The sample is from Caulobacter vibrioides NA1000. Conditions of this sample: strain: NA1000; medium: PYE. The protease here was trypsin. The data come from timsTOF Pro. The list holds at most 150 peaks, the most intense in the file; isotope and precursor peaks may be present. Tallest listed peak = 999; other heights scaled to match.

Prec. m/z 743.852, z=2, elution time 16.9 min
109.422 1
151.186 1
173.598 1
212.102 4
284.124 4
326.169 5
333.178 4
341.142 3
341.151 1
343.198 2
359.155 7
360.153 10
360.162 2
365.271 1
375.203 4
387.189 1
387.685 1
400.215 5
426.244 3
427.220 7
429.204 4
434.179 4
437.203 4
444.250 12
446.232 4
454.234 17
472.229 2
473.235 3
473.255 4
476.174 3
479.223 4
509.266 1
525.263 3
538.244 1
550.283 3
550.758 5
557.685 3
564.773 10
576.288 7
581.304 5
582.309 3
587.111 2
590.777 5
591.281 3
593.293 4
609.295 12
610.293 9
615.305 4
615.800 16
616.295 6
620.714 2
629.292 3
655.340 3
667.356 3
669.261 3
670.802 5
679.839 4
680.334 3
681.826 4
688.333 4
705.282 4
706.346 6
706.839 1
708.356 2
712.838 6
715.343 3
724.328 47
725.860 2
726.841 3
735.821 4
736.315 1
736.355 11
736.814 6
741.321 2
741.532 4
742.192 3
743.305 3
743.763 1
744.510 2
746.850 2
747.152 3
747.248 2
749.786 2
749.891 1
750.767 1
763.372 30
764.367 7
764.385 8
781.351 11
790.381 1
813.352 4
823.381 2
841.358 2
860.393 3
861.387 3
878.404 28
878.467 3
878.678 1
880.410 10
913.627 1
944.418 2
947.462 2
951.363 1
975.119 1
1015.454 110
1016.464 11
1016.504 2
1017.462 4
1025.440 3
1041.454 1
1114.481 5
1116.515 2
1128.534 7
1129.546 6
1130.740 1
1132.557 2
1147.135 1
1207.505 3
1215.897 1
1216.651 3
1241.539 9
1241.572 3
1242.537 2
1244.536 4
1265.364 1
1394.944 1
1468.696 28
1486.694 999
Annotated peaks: 375.203 = y3 +EAR; 446.232 = y4 +A; 706.346 = y6 +PY; 763.372 = y7 +G; 1015.454 = y9 +HD; 1128.534 = y10 +L; 564.773 = y10^2; 615.305 = y11^2 +T; 715.343 = y13^2 +AE; 359.155 = b4; 609.295 = b6 +LH; 724.328 = b7 +D; 781.351 = b8 +G; 878.404 = b9 +P; 1041.454 = b10 +Y; 1241.539 = b12 +AE; 429.204 = y4-17; 688.333 = y6-18; 861.387 = y8-17; 670.802 = y12-18^2; 341.142 = b4-18; 454.234 = b5-18; 860.393 = b9-18; 581.304 = a6; 1486.694 = p; 360.162 = b4 isotope; 582.309 = a6 isotope; 610.293 = b6 isotope; 1016.464 = y9 isotope; 1017.462 = y9 2nd isotope; 1129.546 = y10 isotope; 1242.537 = b12 isotope
Candidate: GAETLHDGPYAEAR (90%)
PTMs: none | Calculated monoisotopic mass: 1485.6848 Da | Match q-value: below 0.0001 | Protein's organism: Caulobacter vibrioides | Precursor neutral mass: 1485.689 Da